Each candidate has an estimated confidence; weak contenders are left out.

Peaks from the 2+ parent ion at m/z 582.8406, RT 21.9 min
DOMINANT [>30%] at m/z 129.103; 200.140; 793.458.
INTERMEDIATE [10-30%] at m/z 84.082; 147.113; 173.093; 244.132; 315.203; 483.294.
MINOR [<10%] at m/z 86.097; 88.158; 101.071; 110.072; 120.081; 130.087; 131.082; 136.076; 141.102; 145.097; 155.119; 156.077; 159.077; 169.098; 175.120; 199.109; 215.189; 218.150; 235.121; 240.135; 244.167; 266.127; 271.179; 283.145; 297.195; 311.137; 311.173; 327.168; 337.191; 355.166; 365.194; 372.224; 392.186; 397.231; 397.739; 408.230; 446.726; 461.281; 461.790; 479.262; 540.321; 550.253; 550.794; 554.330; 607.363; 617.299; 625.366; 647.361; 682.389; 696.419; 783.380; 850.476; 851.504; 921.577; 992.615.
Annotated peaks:
147.11	y1
218.15	y2
315.20	y3
483.29	y5
554.33	y6
625.37	y7
793.46	y9
397.23	y9^2
461.28	y10^2
173.09	b2
244.13	b3
372.22	b4
682.39	b8
850.48	b10
129.10	y1-18
130.09	y1-17
200.14	y2-18
145.10	a2
141.10	int PA-28
169.10	int PA
240.14	int PAA
271.18	int AAK
311.17	int PAAA
479.26	int PAAAPA
84.08	K-17 immonium
Rank 1: TAAKPAAAPAPAK
Probability correct: 99%
Molecular formula: C52H89N15O15
Calculated mass: 1163.6663 Da
Precursor error: +0.3 ppm
Explained intensity: 76%
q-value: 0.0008
Taxon: Ectocarpus siliculosus
Measured neutral mass: 1163.667 Da
Specificity: one end was not made by the enzyme

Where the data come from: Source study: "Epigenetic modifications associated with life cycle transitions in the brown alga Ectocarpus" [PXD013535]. Sample organism: Ectocarpus siliculosus. Sample details: strain: Ec32; material: histones from isolated nuclei; extract: acid-extracted histones, SDS-PAGE gel band, protease digest. The peptides result from digestion with trypsin. Note that the data were acquired on Q Exactive HF-X with HCD fragmentation.